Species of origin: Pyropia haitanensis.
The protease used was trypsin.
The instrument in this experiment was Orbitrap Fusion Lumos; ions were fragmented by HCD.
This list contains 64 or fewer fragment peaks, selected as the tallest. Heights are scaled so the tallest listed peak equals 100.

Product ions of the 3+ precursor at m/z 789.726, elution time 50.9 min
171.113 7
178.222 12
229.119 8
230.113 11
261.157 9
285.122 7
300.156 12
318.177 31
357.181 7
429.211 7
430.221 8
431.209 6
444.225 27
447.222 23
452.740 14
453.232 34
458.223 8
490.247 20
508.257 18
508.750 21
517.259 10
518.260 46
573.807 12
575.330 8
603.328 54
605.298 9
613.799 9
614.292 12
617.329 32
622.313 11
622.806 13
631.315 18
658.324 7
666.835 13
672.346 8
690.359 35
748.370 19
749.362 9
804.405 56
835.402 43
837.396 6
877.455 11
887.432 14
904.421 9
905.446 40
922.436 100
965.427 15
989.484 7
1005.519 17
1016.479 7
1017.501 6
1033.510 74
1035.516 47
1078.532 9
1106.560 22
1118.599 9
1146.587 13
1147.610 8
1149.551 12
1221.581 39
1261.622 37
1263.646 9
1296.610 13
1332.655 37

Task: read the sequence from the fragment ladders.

With m/z 789.726 and charge 3+, the precursor has a neutral mass of 2366.156 Da.

The y ions, taken from the C-terminus, build up from water plus a proton (19.018):
y2 261.157: +242.139 = a gap consistent with E + L/I, or K + N
y3 318.177: +57.020 = G
y4 447.222: +129.045 = E
y5 518.260: +71.038 = A
y6 617.329: +99.069 = V
y7 748.370: +131.041 = M
y8 835.402: +87.032 = S
y9 922.436: +87.034 = S
y10 1035.516: +113.080 = L/I
y11 1106.560: +71.044 = A
y12 1221.581: +115.021 = D
Difference between MH+ and the last y ion: 1145.58 = a stretch of undetermined residues

b series, N-terminal residue first, counted from a proton (1.007):
b 490.247: +489.240 = a stretch of undetermined residues
b 603.328: +113.081 = L/I
b 690.359: +87.031 = S
b 804.405: +114.046 = N
b 905.446: +101.041 = T
b 1033.510: +128.064 = Q
b 1146.587: +113.077 = L/I
b 1261.622: +115.035 = D
b 1332.655: +71.033 = A

Reading, N- to C-terminus: <489.240>LSNTQLDALSSMVAEG<242.139> (unresolved stretches are given as masses). L = Leu or Ile.

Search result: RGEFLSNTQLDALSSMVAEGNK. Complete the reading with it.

489.240 = RGEF (calculated 489.234)
242.139 = NK (calculated 242.138)
Calculated mass 2366.154 Da; observed 2366.156 Da.

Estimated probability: 99%
Explained peaks: y2 261.157 | y3 318.177 | y4 447.222 | y5 518.260 | y6 617.329 | y7 748.370 | y8 835.402 | y9 922.436 | y10 1035.516 | y11 1106.560 | y12 1221.581 | b4 490.247 | b5 603.328 | b6 690.359 | b7 804.405 | b8 905.446 | b8++ 453.232 | b9 1033.510 | b9++ 517.259 | b10 1146.587 | b10++ 573.807 | b11 1261.622 | b11++ 631.315 | b12 1332.655 | b12++ 666.835 | y4-H2O 429.211 | y9-H2O 904.421 | y10-H2O 1017.501 | b6-H2O 672.346 | b8-H2O 887.432 | b8-H2O++ 444.225 | b9-NH3 1016.479 | b9-H2O++ 508.257 | b9-NH3++ 508.750 | b11-H2O++ 622.313 | b11-NH3++ 622.806 | b12-NH3++ 658.324 | a5 575.330 | a8 877.455 | a9 1005.519 | a10 1118.599 | internal VA 171.113 | internal LD 229.119 | internal TQ 230.113 | internal LDA 300.156 | internal QLD 357.181 | internal TQLD 458.223